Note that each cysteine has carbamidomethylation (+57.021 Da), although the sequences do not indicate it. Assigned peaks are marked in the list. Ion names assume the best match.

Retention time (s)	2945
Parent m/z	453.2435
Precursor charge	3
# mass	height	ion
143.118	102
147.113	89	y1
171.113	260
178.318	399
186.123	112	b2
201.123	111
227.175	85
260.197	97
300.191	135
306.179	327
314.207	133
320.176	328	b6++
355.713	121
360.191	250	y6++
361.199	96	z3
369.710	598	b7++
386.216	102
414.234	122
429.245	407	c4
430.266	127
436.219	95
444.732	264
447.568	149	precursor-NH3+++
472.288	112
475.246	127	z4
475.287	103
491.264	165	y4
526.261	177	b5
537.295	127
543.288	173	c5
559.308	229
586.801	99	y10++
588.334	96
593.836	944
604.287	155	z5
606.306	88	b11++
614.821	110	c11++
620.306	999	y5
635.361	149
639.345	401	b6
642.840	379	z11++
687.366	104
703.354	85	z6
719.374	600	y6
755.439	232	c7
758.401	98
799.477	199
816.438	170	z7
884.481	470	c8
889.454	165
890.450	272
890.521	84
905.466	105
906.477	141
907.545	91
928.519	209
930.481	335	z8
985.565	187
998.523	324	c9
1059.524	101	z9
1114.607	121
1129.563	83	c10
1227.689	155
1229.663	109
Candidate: GKPENIVENMVK
How sure: 0.99
Lower-ranked matches: n/a
Modified residues: none
Molecular formula: C58H100N16O19S
Calculated mass: 1356.7071 Da
Share of listed intensity explained: 54%
Neutral mass: 1356.709 Da
Stretches of unproven order: none

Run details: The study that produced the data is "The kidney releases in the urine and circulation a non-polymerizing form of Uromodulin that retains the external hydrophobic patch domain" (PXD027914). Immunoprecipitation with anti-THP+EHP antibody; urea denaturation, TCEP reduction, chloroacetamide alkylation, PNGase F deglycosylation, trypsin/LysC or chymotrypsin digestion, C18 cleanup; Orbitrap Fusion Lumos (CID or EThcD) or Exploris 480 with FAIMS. Recorded for this sample: organism: Homo sapiens; method: Orbitrap Fusion Lumos, trypsin digest, EThcD. Cleaved with trypsin. Fragmentation used: EThcD.